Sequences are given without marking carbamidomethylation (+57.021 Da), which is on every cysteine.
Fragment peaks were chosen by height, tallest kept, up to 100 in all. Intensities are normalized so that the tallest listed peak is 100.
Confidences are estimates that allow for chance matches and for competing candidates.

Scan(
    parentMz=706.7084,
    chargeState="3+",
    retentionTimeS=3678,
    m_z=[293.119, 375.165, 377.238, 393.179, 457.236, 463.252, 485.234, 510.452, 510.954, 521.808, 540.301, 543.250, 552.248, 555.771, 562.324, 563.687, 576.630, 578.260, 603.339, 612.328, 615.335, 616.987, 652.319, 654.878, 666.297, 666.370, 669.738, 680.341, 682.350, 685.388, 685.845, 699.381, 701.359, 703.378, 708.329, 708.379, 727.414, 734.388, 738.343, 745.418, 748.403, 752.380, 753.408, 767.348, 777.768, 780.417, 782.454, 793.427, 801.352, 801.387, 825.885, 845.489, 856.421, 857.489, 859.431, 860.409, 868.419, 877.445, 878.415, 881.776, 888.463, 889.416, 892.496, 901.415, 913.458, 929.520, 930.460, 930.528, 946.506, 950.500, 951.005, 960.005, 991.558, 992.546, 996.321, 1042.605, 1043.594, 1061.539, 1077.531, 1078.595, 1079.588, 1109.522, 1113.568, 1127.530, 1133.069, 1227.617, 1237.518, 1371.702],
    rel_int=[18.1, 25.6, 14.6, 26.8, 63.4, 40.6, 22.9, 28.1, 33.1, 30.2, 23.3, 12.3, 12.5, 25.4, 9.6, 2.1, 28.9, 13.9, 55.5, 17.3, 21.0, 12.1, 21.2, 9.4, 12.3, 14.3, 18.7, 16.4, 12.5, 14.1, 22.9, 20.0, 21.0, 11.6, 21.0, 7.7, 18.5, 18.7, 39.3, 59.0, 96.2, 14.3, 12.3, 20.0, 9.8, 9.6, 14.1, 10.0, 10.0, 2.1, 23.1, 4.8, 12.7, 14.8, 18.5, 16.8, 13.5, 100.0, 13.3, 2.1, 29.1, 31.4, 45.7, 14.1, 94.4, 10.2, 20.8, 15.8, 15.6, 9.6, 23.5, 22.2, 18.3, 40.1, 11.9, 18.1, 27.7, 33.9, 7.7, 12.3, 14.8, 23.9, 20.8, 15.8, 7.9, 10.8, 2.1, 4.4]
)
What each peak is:
y4 463.252
y5 +V 562.324
y6 +W 748.403
y7 +E 877.445
y9 +SY 1127.530
y15++ 889.416
b7 745.418
b8 +F 892.496
b9 +V 991.558
b10 +S 1078.595
b12++ +YE 685.845
y7-H2O 859.431
y7-NH3 860.409
y9-H2O 1109.522
b7-H2O 727.414
b11-H2O++ 612.328
b16-H2O++ 913.458
int(PGSYF) 552.248
int(YEWV) 578.260
Sequence: VLKPGSYFVSYEWVSTQK (confidence 0.99)
Theoretical neutral mass: 2117.0833 Da
Intensity explained: 35%
Taxon: Chlamydomonas reinhardtii
Measured neutral mass: 2117.103 Da
Residues the ladder does not order: V1-K3, P4-Y7, S15-K18

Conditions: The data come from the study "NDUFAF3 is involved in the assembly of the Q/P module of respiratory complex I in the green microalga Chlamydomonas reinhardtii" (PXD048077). In terms of species, the sample is from Chlamydomonas reinhardtii. Experimental condition: material: purified mitochondria; extract: immunoprecipitation eluate. Enzymatic digestion was performed using trypsin. Instrument of acquisition: Q Exactive.